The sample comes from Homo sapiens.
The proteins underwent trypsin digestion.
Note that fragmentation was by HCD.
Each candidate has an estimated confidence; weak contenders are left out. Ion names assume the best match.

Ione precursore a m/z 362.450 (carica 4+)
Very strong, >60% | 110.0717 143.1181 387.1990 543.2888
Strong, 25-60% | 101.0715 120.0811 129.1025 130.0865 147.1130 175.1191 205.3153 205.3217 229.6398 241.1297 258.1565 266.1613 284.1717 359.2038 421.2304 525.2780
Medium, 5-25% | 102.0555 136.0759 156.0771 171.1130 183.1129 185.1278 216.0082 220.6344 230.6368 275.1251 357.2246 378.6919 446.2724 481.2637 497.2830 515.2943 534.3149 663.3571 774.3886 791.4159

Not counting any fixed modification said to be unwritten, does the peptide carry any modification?
Modifications to report: none.

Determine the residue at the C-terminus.
K = lysine.

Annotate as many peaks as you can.
147.1130 y1 +K, 284.1717 y2 +H, 421.2304 y3 +H, 534.3149 y4 +I, 663.3571 y5 +E, 791.4159 y6 +Q, 481.2637 y8(2+) +GI, 258.1565 b2 +TR, 387.1990 b3 +E, 543.2888 b5 +VG, 129.1025 y1-H2O, 130.0865 y1-NH3, 266.1613 y2-H2O, 774.3886 y6-NH3, 241.1297 b2-NH3, 525.2780 b5-H2O, 359.2038 a3, 515.2943 a5, 143.1181 internal GI-CO, 171.1130 internal GI, 275.1251 internal HH, 101.0715 Imm-Q, 102.0555 Imm-E, 110.0717 Imm-H

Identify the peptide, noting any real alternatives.
TREVGIQEIHHK, probability 99%

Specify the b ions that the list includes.
b2, b3 and b5.

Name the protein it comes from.
Elongator complex protein 3 (ELP3, Q9H9T3), residues 403 to 414.